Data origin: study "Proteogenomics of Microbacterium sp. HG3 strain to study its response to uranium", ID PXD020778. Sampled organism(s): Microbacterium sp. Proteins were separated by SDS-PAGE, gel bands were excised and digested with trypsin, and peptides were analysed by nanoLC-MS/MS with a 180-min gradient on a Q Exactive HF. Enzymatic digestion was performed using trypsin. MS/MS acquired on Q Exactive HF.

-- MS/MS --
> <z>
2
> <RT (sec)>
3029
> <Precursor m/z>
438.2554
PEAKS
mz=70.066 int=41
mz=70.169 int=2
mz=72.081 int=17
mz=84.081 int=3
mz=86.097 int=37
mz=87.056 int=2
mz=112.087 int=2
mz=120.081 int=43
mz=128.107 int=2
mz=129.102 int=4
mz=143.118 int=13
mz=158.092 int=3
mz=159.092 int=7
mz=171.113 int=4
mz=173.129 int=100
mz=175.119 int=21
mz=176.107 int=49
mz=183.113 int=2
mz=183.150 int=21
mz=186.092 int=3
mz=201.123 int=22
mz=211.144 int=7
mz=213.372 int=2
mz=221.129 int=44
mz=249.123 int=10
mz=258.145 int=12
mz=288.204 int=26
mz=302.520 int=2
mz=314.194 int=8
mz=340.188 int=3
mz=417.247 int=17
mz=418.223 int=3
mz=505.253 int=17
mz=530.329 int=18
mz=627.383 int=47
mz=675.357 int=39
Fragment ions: 70.07 (Imm-P), 86.10 (Imm-L/I), 112.09 (Imm-R-NH3), 120.08 (Imm-F), 158.09 (y1-NH3), 175.12 (y1), 183.15 (PL-CO internal), 211.14 (PL internal), 221.13 (a2), 249.12 (b2), 288.20 (y2), 314.19 (y5^2+), 340.19 (PLE internal), 417.25 (y3), 530.33 (y4), 627.38 (y5)
Proposed sequence: FTPLELR
Posterior probability: 0.80
Competing matches: FTPIELR, probability 0.10
Leucine and isoleucine cannot be told apart here.
Likely also present: SLGLSGWR, charge 2, m/z 438.24; its peaks: 201.12 (b2), 258.15 (b3), 418.22 (y3), 505.25 (y4), 675.36 (y6)